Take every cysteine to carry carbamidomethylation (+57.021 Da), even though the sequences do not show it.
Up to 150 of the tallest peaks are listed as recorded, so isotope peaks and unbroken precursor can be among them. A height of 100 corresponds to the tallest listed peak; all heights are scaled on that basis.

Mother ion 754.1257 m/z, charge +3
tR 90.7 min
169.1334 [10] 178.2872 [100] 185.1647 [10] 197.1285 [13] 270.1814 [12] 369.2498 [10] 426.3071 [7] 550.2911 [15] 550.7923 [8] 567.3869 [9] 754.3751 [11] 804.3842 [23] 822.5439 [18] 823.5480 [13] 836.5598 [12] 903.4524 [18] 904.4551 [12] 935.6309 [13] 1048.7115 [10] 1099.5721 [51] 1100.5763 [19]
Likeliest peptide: VLGVILGGLLLLPVVSNAADAQK
Confidence: very likely, 90%
Next best: nothing close
Molecular formula: C104H182N26O29; Error: -0.6 ppm; Protein's organism: Escherichia coli; Observed mass: 2259.355 Da; Residues whose order the peaks leave open: V1-G3, I5-L9, P13-V14, S16-K23
Annotated peaks:
- 169.13: PV-CO internal
- 185.16: a2
- 197.13: PV internal
- 270.18: b3
- 369.25: b4
- 550.29: y11++
- 550.79: y11++ 13C
- 804.38: y8
- 822.54: b9
- 823.55: b9 13C
- 903.45: y9
- 904.46: y9 13C
- 935.63: b10
- 1048.71: b11
- 1099.57: y11
- 1100.58: y11 13C

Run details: The biological material was derived from Escherichia coli. The sample: run type: fraction series; strain: K12; material: affinity pull-down eluate from cell lysate; genotype: SPA-tagged nusG; treatment: anti-FLAG pull-down, bait NusG; extract: sulfo-SDA crosslinked tryptic peptides, peptide size exclusion fraction; fraction: SEC fraction 06. The enzyme used for digestion was trypsin. Data acquired on Orbitrap Fusion Lumos.